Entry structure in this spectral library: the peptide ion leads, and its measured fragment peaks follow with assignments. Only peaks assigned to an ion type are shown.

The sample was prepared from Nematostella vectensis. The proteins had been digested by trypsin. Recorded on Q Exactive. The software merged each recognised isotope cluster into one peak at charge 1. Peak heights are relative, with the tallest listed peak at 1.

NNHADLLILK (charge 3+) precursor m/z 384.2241
[84.081] 0.15 "imm(K-NH3)", [86.097] 1.00 "imm(L/I)", [87.056] 0.10 "a1", [88.040] 0.03 "imm(D)"
[110.072] 0.07 "imm(H)", [129.102] 0.19 "y1-H2O", [130.086] 0.14 "y1-NH3", [147.113] 0.35 "y1"
[187.144] 0.03 "y3++", [199.180] 0.10 "int LL-CO", [227.175] 0.08 "int LL", [242.186] 0.04 "y2-H2O"
[243.686] 0.01 "y4++", [252.109] 0.03 "int NH", [260.197] 0.25 "y2", [324.131] 0.02 "int HAD"
[349.124] 0.01 "b3-NH3", [373.281] 0.21 "y3", [437.191] 0.02 "b4", [486.366] 0.09 "y4"
[535.188] 0.06 "b5-NH3", [552.214] 0.09 "b5", [599.445] 0.01 "y5", [637.304] 0.05 "a6"
[648.273] 0.03 "b6-NH3", [665.299] 0.06 "b6", [922.573] 0.01 "y8"
Assignment confidence: very strong, 99%

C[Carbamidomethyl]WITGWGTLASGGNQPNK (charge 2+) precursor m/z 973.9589
[319.122] 0.43 "a2", [347.117] 0.71 "b2", [358.208] 0.33 "y3", [432.206] 0.06 "a3"
[460.201] 0.38 "b3", [543.237] 0.05 "b4-H2O", [561.250] 0.11 "b4", [618.271] 0.08 "b5"
[657.325] 0.04 "y6", [714.352] 0.23 "y7", [776.354] 0.09 "a6", [801.384] 0.43 "y8"
[804.349] 0.18 "b6", [872.420] 0.52 "y9", [985.505] 0.14 "y10", [1057.490] 0.05 "b9-H2O"
[1075.505] 0.04 "b9", [1086.548] 0.21 "y11", [1143.576] 1.00 "y12", [1146.538] 0.11 "b10"
[1329.651] 0.31 "y13", [1368.665] 0.07 "y14-H2O", [1386.682] 0.31 "y14", [1487.722] 0.93 "y15"
[1600.807] 0.23 "y16"
Assignment confidence: very strong, 99%

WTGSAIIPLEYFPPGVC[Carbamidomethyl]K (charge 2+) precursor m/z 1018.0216
[147.113] 0.02 "y1", [157.098] 0.02 "int GV", [159.092] 0.22 "imm(W)", [183.149] 0.05 "int IP-CO"
[211.144] 0.05 "int IP", [216.097] 0.03 "int GSA", [254.151] 0.03 "int PGV", [288.134] 0.05 "b2"
[307.142] 0.03 "y2", [317.146] 0.02 "int TGSA", [329.181] 0.03 "int GSAI", [340.188] 0.02 "int PLE"
[414.179] 0.02 "b4-H2O", [475.230] 0.03 "a5", [485.214] 0.04 "b5-H2O", [503.230] 0.07 "b5"
[560.284] 0.08 "y5", [588.315] 0.07 "a6", [598.299] 0.20 "b6-H2O", [616.310] 0.16 "b6"
[650.323] 0.02 "int PLEYF", [657.338] 0.96 "y6", [701.401] 0.02 "a7", [729.394] 0.03 "b7"
[804.416] 0.12 "y7", [967.474] 0.05 "y8", [1009.505] 0.02 "parent-NH3++", [1096.513] 0.02 "y9"
[1306.648] 1.00 "y11", [1419.730] 0.24 "y12", [1532.797] 0.05 "y13"
Assignment confidence: very strong, 99%

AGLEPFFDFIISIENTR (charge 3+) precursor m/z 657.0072
[171.114] 0.04 "int GL", [173.129] 0.06 "int IS-CO", [175.119] 0.06 "y1", [201.123] 0.05 "int IS"
[217.134] 0.08 "int PF-CO", [242.149] 0.09 "b3", [243.133] 0.04 "int LE", [245.129] 0.06 "int PF"
[300.153] 0.06 "int GLE", [371.191] 0.06 "b4", [390.210] 0.08 "y3", [392.199] 0.05 "int PFF"
[507.226] 0.22 "int PFFD", [519.251] 0.38 "y4", [632.335] 0.29 "y5", [654.295] 0.08 "int PFFDF"
[719.369] 1.00 "y6", [832.450] 0.66 "y7", [877.417] 0.07 "b8", [1024.463] 0.16 "b9"
Assignment confidence: very strong, 99%

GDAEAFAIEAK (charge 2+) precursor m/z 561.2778
[84.045] 0.16 "imm(E-H2O)", [84.081] 0.20 "imm(K-NH3)", [86.097] 1.00 "imm(L/I)", [102.055] 0.13 "imm(E)"
[120.081] 0.17 "imm(F)", [129.102] 0.39 "y1-H2O", [130.086] 0.11 "y1-NH3", [145.061] 0.05 "a2"
[147.113] 0.19 "y1", [173.056] 0.16 "b2", [201.124] 0.11 "y2-NH3", [216.098] 0.06 "a3"
[218.150] 0.17 "y2", [226.083] 0.05 "b3-H2O", [244.093] 0.20 "b3", [272.124] 0.07 "int AEA"
[290.151] 0.07 "int AFA", [314.171] 0.05 "int AIE", [329.180] 0.09 "y3-H2O", [347.194] 0.10 "y3"
[355.126] 0.05 "b4-H2O", [373.134] 0.04 "b4", [403.232] 0.02 "int AFAI", [419.191] 0.06 "int AEAF"
[460.276] 0.12 "y4", [513.303] 0.13 "y5-H2O", [531.315] 0.15 "y5", [552.271] 0.10 "parent-H2O++"
[678.380] 0.27 "y6", [749.423] 0.40 "y7", [860.451] 0.34 "y8-H2O", [878.457] 0.14 "y8"
Assignment confidence: very strong, 99%